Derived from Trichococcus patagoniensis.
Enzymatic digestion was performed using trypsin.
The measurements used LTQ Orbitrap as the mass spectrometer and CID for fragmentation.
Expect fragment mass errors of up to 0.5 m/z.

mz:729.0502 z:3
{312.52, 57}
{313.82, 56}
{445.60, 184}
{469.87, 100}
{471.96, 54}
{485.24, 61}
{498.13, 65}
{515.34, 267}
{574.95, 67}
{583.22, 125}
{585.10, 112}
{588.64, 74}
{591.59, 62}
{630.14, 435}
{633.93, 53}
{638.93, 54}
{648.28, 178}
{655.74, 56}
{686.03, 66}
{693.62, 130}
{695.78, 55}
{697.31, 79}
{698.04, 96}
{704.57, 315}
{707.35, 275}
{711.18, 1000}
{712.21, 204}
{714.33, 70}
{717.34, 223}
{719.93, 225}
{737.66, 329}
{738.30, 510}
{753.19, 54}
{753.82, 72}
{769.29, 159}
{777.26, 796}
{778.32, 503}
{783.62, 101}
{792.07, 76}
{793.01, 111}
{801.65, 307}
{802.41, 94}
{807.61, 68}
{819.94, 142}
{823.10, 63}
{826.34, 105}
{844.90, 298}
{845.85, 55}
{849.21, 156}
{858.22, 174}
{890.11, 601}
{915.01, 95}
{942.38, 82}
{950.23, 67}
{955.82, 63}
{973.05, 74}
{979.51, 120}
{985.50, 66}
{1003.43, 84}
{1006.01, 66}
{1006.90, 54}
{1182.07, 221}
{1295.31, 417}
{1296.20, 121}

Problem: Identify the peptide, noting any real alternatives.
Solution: ILSGVIQPTTGDIIM[Oxidation]DPNER
Estimated probability: 99%

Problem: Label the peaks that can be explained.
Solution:
ion	m/z
b7	711.18
y6	777.26
y7	890.11
y13++	738.30
y5	630.14
b14++	704.57
y14++	801.65
y4	515.34
b7 iso1	712.21
y7++	445.60
b13++	648.28
y15++	858.22
b15-H2O++	769.29
b6	583.22
y8	1003.43
b19++	1006.01
y4-NH3	498.13
b12++	591.59
b14-H2O++	695.78
y11++	638.93